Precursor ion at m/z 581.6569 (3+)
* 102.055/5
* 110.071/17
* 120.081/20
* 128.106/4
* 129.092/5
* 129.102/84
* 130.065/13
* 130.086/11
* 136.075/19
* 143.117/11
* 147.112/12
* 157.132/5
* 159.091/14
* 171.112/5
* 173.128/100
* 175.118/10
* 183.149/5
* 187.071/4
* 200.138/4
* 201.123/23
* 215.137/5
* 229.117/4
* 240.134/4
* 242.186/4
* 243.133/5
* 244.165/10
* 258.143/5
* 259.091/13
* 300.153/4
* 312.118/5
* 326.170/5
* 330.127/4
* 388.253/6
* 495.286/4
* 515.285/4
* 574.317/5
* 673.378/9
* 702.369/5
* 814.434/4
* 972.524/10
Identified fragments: y1 at 147.112; y3 at 388.253; y5 at 574.317; y6 at 673.378; y9 at 972.524; b2 at 201.123; y1-H2O at 129.102; y1-NH3 at 130.086; y2-NH3 at 258.143; a2 at 173.128; internal-ALD at 300.153; internal-EEA-H2O at 312.118; internal-EEA at 330.127; E immonium at 102.055
Best hit: SLEEALKALDVADLQK - highly likely
Mass error: +1.5 ppm; Intensity explained: 58%; Protein: Transmembrane protein 214 (TMEM214, Q6NUQ4); Neutral mass: 1741.949 Da; Order not fixed by the main ion series: S1-L2, E3-K7, A8-D10, A12-D13, L14-Q15

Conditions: Species of origin: Homo sapiens. Sample conditions: material: fibroblast cells; treatment: interleukin 1-beta; extract: nuclear protein fraction; method: data-dependent LC-MS/MS, Q Exactive, label-free. Proteins were proteolysed with trypsin. The method of fragmentation was HCD.